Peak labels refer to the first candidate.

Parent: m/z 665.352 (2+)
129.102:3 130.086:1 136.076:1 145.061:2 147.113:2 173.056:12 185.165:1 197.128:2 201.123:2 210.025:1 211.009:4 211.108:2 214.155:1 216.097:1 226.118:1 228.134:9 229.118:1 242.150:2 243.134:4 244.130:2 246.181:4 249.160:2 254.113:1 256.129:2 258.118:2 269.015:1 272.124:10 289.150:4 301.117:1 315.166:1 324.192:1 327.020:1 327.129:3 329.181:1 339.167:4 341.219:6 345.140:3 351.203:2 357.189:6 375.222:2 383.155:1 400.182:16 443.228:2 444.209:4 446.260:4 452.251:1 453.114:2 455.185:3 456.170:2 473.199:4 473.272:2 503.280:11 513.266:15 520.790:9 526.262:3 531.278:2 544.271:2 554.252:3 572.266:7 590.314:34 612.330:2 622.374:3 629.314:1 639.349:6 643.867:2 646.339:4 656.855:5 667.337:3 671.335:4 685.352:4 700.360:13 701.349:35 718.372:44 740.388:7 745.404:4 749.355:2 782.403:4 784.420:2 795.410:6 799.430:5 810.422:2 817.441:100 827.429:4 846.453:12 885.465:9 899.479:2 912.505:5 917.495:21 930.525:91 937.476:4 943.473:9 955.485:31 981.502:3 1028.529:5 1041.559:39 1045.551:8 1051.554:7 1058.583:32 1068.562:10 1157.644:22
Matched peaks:
| m/z | ion |
|---|---|
| 147.113 | y1 +K |
| 375.222 | y3 +LD |
| 817.441 | y7 |
| 930.525 | y8 +I |
| 1058.583 | y9 +Q |
| 272.124 | b3 +AEA |
| 400.182 | b4 +Q |
| 513.266 | b5 +I |
| 955.485 | b9 |
| 1068.562 | b10 +L |
| 129.102 | y1-H2O |
| 130.086 | y1-NH3 |
| 799.430 | y7-H2O |
| 1041.559 | y9-NH3 |
| 520.790 | y9-H2O 2+ |
| 254.113 | b3-H2O |
| 383.155 | b4-NH3 |
| 937.476 | b9-H2O |
| 244.130 | a3 |
| 201.123 | internal LD-CO |
| 214.155 | internal QI-CO |
| 228.134 | internal NL |
| 229.118 | internal LD |
| 242.150 | internal QI |
| 329.181 | internal AAK(+58.01) |
| 443.228 | internal AAK(+58.01)N |
Proposed sequence: AEAQIAAK(+58.01)NLDK [moderate, 70%]

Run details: The sample was obtained from Homo sapiens. Sample details: material: synovial tissue biopsy; clinical group: rheumatoid arthritis, lymphoid pathotype; treatment: none (treatment-naive); extract: total proteome. The enzyme used for digestion was trypsin. The instrument was Q Exactive.